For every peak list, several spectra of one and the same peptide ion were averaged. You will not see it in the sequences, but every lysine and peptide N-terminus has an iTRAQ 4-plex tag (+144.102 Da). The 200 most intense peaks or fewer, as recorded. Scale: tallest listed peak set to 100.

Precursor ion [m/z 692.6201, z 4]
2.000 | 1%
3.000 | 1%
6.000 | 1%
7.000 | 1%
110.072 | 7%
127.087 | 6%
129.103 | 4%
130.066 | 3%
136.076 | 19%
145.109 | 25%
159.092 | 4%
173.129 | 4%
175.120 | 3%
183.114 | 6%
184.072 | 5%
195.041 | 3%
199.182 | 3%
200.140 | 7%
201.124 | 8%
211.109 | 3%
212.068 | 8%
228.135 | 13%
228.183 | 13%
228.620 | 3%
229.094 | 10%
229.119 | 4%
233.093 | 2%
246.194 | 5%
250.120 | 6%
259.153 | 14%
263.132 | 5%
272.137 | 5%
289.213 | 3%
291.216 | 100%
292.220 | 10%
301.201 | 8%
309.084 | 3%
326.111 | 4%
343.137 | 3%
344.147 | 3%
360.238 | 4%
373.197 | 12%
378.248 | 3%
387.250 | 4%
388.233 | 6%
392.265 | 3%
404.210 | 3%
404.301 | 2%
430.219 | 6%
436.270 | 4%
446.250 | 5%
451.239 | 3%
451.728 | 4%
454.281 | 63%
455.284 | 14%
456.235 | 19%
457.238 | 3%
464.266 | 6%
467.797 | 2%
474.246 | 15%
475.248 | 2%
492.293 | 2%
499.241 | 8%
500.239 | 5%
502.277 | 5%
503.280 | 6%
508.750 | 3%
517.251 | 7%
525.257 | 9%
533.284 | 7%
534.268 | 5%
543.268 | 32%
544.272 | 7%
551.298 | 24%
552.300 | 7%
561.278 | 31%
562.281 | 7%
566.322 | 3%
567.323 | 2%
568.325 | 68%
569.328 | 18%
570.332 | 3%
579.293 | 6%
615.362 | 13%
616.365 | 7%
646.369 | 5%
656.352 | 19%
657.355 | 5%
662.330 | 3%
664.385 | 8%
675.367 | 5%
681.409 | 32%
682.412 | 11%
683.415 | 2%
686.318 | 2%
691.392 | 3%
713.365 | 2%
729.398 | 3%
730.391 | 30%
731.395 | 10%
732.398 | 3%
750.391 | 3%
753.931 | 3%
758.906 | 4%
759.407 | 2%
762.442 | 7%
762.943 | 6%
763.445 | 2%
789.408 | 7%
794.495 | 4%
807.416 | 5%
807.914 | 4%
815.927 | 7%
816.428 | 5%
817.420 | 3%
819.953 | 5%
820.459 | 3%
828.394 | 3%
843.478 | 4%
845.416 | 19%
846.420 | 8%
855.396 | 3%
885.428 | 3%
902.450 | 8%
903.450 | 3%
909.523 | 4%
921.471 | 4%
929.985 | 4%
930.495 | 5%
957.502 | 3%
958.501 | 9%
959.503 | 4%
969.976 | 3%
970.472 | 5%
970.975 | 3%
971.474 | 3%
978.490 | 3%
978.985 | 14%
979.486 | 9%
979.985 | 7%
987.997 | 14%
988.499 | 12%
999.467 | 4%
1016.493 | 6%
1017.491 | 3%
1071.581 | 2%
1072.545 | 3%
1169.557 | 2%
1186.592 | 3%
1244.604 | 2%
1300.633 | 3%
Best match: NNTSINNNIDKNLDDILNYK (confident)
Modified residues: only the fixed ones; Elemental formula: C110[13C]9H195N32[15N]3O40; Theoretical neutral mass: 2766.4514 Da; Share of listed intensity explained: 70%; Order taken from the database: I5-N7, L13-D14
Labelled peaks:
291.216	y1
568.325	y3
454.281	y2
681.409	y4
543.268	b4-H2O
561.278	b4
145.109	intact tag
551.298	y3-NH3
656.352	b5-H2O
456.235	b3-H2O
136.076	immonium Y
569.328	y3+i
474.246	b3
259.153	b1
978.985	b15-NH3^2
455.284	y2+i
615.362	NIDK internal
228.135	IN internal
373.197	b2
988.499	a8
682.412	y4+i
292.220	y1+i
229.094	NN internal
979.486	b15-NH3^2+i
201.124	SI internal
902.450	b7
664.385	y4-NH3
762.442	y10^2
200.140	IN-CO internal
544.272	b4-H2O+i
616.365	NIDK internal+i
533.284	a4
562.281	b4+i
815.927	b12^2
552.300	y3-NH3+i
979.985	b15-NH3^2+2i
1016.493	b8
762.943	y10^2+i
183.114	SI-H2O internal
388.233	DK internal
657.355	b5-H2O+i
502.277	DKN internal
819.953	y11^2
446.250	a3
807.416	b12-NH3^2
930.495	b14^2+i
816.428	b12^2+i
360.238	DK-CO internal
387.250	KN internal
929.985	b14^2
436.270	y2-H2O
999.467	b8-NH3
229.119	ID internal
758.906	b11^2
173.129	SI-CO internal
794.495	y5
909.523	y6
807.914	b12-NH3^2+i
921.471	b14-NH3^2
820.459	y11^2+i
1017.491	b8+i
344.147	LDD internal
903.450	b7+i
570.332	y3+2i
978.490	b15-H2O^2
457.238	LDDI internal
343.137	NNN internal
750.391	b11-NH3^2
753.931	y10-NH3^2
885.428	b7-NH3
683.415	y4+2i
763.445	y10^2+2i
1244.604	b10
475.248	b3+i
759.407	b11^2+i

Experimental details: Organism: Plasmodium falciparum. The method of fragmentation was HCD.